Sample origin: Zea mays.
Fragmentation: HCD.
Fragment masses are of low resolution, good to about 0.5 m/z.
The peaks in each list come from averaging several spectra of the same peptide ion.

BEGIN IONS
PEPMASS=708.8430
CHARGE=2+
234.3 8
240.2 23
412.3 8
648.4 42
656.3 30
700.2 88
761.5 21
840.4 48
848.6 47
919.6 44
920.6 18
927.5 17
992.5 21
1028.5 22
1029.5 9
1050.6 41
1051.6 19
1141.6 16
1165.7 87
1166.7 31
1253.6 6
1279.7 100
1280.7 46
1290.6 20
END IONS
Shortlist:
1) HNDMASLASTLEK | 0.99
Modifications: none | Molecular formula: C58H97N17O22S | Bonds covered: 11 of 12 | Residues whose order the peaks leave open: E12-K13
Fragment annotation:
648.4,y6
761.5,y7
848.6,y8
919.6,y9
1050.6,y10
1165.7,y11
1279.7,y12
656.3,b6
840.4,b8
927.5,b9
1028.5,b10
1141.6,b11
234.3,b2-18
1253.6,b12-17
700.2,p-18(2+)
920.6,y9 iso1
1029.5,b10 iso1
1051.6,y10 iso1
1166.7,y11 iso1
1280.7,y12 iso1